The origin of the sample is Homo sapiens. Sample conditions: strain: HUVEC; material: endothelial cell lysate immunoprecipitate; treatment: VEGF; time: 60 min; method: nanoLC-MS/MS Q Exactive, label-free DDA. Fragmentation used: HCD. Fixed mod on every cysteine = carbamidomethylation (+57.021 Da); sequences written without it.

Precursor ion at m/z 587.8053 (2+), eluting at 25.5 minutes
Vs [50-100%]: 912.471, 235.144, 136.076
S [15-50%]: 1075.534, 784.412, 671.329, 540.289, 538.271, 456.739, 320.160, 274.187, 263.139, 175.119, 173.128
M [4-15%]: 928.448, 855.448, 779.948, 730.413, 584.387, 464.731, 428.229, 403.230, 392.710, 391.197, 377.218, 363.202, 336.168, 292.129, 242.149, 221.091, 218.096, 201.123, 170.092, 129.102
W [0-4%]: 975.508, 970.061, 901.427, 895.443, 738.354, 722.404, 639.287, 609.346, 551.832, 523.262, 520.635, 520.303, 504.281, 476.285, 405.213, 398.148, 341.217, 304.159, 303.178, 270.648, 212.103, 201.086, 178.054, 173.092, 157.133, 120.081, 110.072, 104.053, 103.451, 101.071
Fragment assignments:
y(1)+	175.12
y(2)+	274.19
y(3)+	403.23
y(4)+	540.29
y(5)+	671.33
y(5)++	336.17
y(6)+	784.41
y(6)++	392.71
y(7)+	855.45
y(7)++	428.23
y(8)+	912.47
y(8)++	456.74
y(9)+	1075.53
y(9)++	538.27
b(2)+	263.14
b(3)+	320.16
b(4)+	391.20
b(5)+	504.28
b(8)+	901.43
y(4)-NH3+	523.26
y(8)-NH3+	895.44
a(2)+	235.14
a(4)+	363.20
a(5)+	476.29
internal YG	221.09
internal GAI	242.15
internal YGA	292.13
internal MHE	398.15
internal YGAI	405.21
imm(M)	104.05
imm(H)	110.07
imm(Y)	136.08
Putative peptide: VYGAIMHEVR
Reliability: almost certain, 99%
Modifications: none; Calculated mass: 1173.5965 Da; Error: -0.4 ppm; Share of listed intensity explained: 83%; Source protein: von Willebrand factor (VWF, P04275); Location: 2042-2051; Measured neutral mass: 1173.596 Da